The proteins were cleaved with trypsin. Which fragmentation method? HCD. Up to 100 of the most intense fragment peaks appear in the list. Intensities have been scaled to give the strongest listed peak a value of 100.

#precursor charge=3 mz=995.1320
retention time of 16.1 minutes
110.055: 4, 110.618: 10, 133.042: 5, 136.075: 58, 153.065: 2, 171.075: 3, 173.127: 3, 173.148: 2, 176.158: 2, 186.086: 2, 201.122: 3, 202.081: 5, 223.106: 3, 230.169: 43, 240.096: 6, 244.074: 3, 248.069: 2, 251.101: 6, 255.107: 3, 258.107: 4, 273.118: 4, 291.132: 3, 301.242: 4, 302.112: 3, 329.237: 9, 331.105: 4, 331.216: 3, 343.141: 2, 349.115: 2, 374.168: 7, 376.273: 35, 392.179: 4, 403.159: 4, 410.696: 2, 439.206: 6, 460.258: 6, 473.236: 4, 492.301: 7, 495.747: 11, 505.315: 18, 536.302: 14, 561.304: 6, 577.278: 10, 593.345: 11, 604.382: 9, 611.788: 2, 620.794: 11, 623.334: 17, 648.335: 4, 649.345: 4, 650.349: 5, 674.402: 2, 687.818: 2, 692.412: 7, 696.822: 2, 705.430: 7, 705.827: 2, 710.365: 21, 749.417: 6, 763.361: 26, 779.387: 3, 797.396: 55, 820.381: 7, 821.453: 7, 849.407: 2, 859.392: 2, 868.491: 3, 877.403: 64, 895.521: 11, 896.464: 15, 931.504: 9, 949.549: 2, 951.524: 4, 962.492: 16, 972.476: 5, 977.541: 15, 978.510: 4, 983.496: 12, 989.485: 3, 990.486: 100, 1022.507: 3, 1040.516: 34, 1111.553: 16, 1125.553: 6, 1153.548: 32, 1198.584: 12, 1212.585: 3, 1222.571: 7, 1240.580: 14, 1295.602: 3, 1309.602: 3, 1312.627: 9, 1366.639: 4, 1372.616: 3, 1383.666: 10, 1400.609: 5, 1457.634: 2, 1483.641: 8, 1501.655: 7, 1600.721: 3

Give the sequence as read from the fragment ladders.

The neutral mass is 2982.374 Da for the 3+ precursor at m/z 995.1320.

Start at 19.018 (water plus a proton) and follow the y series from the C-terminus:
y1 376.273: +357.255 = K(+229.16)
y2 536.302: +160.029 = C(+57.02)
y3 623.334: +87.032 = S
y4 710.365: +87.031 = S
y5 797.396: +87.031 = S
y6 896.464: +99.068 = V
y7 983.496: +87.032 = S
y8 1040.516: +57.020 = G
y9 1111.553: +71.037 = A
y10 1198.584: +87.031 = S
y11 1312.627: +114.043 = N
y12 1383.666: +71.039 = A
From the last y ion up to MH+: 1599.72 = a stretch that the mass alone does not identify

b ions: N-terminus first, starting mass one proton (1.007):
b1 331.216: +330.209 = T with the terminal +229.16
b2 460.258: +129.042 = E
b3 561.304: +101.046 = T
b4 648.335: +87.031 = S
b5 763.361: +115.026 = D
b6 820.381: +57.020 = G
b7 877.403: +57.022 = G
b8 990.486: +113.083 = L/I
b9 1153.548: +163.062 = Y
b10 1240.580: +87.032 = S
b11 1400.609: +160.029 = C(+57.02)
b12 1501.655: +101.046 = T
b13 1600.721: +99.066 = V

It matches [+229.1629]-TETSDGGLYSC[+57.0215]TVANSAGSVSSSC[+57.0215]K[+229.1629], which is 2982.395 Da by calculation. Telling L from I takes more than these masses.

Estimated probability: 99%
Matched peaks:
| m/z | ion |
|---|---|
| 133.042 | immonium C(cam) |
| 136.075 | immonium Y |
| 173.127 | int(TV-CO) |
| 186.086 | int(AN) |
| 201.122 | int(TV) |
| 202.081 | int(NS) |
| 223.106 | int(YS-CO) |
| 230.169 | tag ion |
| 248.069 | int(SC[+57.0215]) |
| 251.101 | int(YS) |
| 255.107 | int(ANS-H2O) |
| 273.118 | int(ANS) |
| 331.105 | int(SC[+57.0215]T-H2O) |
| 331.216 | b1 |
| 349.115 | int(SC[+57.0215]T) |
| 376.273 | y1 |
| 460.258 | b2 |
| 536.302 | y2 |
| 561.304 | b3 |
| 623.334 | y3 |
| 648.335 | b4 |
| 710.365 | y4 |
| 763.361 | b5 |
| 779.387 | y5-H2O |
| 797.396 | y5 |
| 820.381 | b6 |
| 849.407 | a7 |
| 859.392 | b7-H2O |
| 877.403 | b7 |
| 896.464 | y6 |
| 962.492 | a8 |
| 972.476 | b8-H2O |
| 983.496 | y7 |
| 990.486 | b8 |
| 1022.507 | y8-H2O |
| 1040.516 | y8 |
| 1111.553 | y9 |
| 1125.553 | a9 |
| 1153.548 | b9 |
| 1198.584 | y10 |
| 1212.585 | a10 |
| 1222.571 | b10-H2O |
| 1240.580 | b10 |
| 1295.602 | y11-NH3 |
| 1312.627 | y11 |
| 1366.639 | y12-NH3 |
| 1372.616 | a11 |
| 1383.666 | y12 |
| 1400.609 | b11 |
| 1483.641 | b12-H2O |
| 1501.655 | b12 |
| 1600.721 | b13 |